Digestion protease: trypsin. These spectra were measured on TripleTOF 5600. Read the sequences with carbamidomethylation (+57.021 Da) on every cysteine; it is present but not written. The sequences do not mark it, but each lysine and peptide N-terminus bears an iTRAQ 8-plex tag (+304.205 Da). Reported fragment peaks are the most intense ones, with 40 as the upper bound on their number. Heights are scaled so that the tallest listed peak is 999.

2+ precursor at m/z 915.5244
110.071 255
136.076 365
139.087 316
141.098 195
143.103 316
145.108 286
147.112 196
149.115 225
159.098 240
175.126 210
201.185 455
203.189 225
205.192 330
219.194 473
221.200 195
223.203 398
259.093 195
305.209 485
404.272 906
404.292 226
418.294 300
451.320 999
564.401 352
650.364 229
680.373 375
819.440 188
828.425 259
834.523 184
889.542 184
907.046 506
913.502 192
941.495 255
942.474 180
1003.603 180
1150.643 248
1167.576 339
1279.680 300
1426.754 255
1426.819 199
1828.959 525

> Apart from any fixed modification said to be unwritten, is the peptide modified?
No modifications to list.

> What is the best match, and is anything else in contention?
VFEFGGPEVLK, probability 99%

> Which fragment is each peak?
451.320 [y1] | 564.401 [y2] | 1003.603 [y7] | 1426.754 [y10] | 404.272 [b1] | 941.495 [b6] | 1167.576 [b8] | 913.502 [a6] | 305.209 [cleaved tag]